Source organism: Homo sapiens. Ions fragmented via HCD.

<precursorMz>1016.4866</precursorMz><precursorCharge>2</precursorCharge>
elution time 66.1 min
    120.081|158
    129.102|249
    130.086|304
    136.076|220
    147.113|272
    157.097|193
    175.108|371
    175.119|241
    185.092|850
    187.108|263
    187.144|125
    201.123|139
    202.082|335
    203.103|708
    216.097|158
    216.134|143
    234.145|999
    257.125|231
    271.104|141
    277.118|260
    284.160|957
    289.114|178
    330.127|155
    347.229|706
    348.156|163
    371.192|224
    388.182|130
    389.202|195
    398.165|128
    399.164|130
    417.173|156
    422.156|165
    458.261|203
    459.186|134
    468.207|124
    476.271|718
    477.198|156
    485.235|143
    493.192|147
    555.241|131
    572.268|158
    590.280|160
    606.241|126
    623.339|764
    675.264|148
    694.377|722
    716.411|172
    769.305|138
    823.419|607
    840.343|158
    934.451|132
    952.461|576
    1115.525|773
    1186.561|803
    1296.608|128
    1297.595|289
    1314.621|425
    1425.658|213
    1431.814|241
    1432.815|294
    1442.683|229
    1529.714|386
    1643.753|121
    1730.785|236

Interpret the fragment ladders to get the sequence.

The neutral mass of the precursor (m/z 1016.4866, 2+) is 2030.959 Da.

Starting from water plus a proton (19.018), the y series reads from the C-terminus:
y1 147.113: +128.095 = K
y2 234.145: +87.032 = S
y3 347.229: +113.084 = L/I
y4 476.271: +129.042 = E
y5 623.339: +147.068 = F
y6 694.377: +71.038 = A
y7 823.419: +129.042 = E
y8 952.461: +129.042 = maybe E
y9 1115.525: +163.064 = Y
y10 1186.561: +71.036 = A
y11 1314.621: +128.060 = Q
y12 1442.683: +128.062 = Q
y13 1529.714: +87.031 = S
y14 1643.753: +114.039 = N
y15 1730.785: +87.032 = S
Taking the last y ion from MH+ leaves 301.18 = a stretch of undetermined residues

b ladder (N-terminus first), start = proton (1.007):
b2 203.103: +202.096 = a gap that could be A + M, or T + T
b(n) 389.202: +186.099 = a gap that could be W, or S + V
b(n) 590.280: +201.078 = a gap that could be N + S

b 203.103 plus y 1730.785 differs from the neutral mass plus two protons by 99.09 = V

From these steps alone: {202.096}VSNSQQAY{129.042}EAFELSK. L is written for L/I.

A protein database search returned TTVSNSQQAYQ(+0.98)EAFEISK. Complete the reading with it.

Gap 202.096 -> TT (202.095)
Gap 129.042 -> Q(+0.98) (129.043)
The whole peptide comes to 2030.943 Da, against 2030.959 measured.

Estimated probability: 99%
Labelled peaks: imm. F at 120.081 | y1-H2O at 129.102 | y1-NH3 at 130.086 | imm. Y at 136.076 | y1 at 147.113 | a2 at 175.108 | b2-H2O at 185.092 | int VS at 187.108 | int TV at 201.123 | int SN at 202.082 | b2 at 203.103 | int SQ at 216.097 | y2-H2O at 216.134 | y2 at 234.145 | int QQ at 257.125 | int SNS-H2O at 271.104 | int FE at 277.118 | b3-H2O at 284.160 | int SNS at 289.114 | int Q(+0.98)EA at 330.127 | y3 at 347.229 | int EAF at 348.156 | b4-H2O at 371.192 | int VSNS at 388.182 | b4 at 389.202 | int SNSQ at 417.173 | int YQ(+0.98)E at 422.156 | y4-H2O at 458.261 | y4 at 476.271 | int Q(+0.98)EAF at 477.198 | b5-H2O at 485.235 | int AYQ(+0.98)E at 493.192 | b6-H2O at 572.268 | b6 at 590.280 | y5 at 623.339 | y6 at 694.377 | y7 at 823.419 | y8-H2O at 934.451 | y8 at 952.461 | y9 at 1115.525 | y10 at 1186.561 | y11-H2O at 1296.608 | y11-NH3 at 1297.595 | y11 at 1314.621 | y12-NH3 at 1425.658 | y12 at 1442.683 | y13 at 1529.714 | y14 at 1643.753 | y15 at 1730.785